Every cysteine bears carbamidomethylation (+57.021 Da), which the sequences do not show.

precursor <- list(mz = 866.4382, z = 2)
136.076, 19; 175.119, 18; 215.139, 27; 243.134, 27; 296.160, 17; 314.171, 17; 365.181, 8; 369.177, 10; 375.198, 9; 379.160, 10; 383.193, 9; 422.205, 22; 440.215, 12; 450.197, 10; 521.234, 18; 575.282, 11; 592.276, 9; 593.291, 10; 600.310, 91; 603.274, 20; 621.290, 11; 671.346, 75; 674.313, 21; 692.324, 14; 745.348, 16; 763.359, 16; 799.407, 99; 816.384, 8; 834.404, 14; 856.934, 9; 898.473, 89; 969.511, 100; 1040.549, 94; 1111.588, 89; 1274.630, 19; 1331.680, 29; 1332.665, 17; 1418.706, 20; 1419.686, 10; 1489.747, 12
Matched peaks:
- 175.119: y1 +R
- 375.198: y3 +AE
- 600.310: y5 +PQ
- 671.346: y6 +A
- 799.407: y7 +Q
- 898.473: y8 +V
- 969.511: y9 +A
- 1040.549: y10 +A
- 1111.588: y11 +A
- 1331.680: y13 +GY
- 1418.706: y14 +S
- 1489.747: y15 +A
- 243.134: b2 +EL
- 314.171: b3 +A
- 621.290: b6 +SGY
- 692.324: b7 +A
- 763.359: b8 +A
- 834.404: b9 +A
- 296.160: b3-H2O
- 383.193: b4-H2O
- 440.215: b5-H2O
- 603.274: b6-H2O
- 674.313: b7-H2O
- 745.348: b8-H2O
- 816.384: b9-H2O
- 215.139: a2
- 593.291: a6
- 379.160: ASGY internal
- 136.076: imm Y
Assignment: ELASGYAAAVQAPQAER
Match confidence: 0.99
Modified residues: none | Elemental formula: C74H118N22O26 | Calculated monoisotopic mass: 1730.8588 Da | Species: Burkholderia thailandensis

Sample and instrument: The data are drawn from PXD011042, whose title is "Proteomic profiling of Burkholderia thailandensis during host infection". Species in the dataset: Homo sapiens and Burkholderia thailandensis. Proteins were subjected to digestion with trypsin. Tandem mass spectra were obtained on Q Exactive.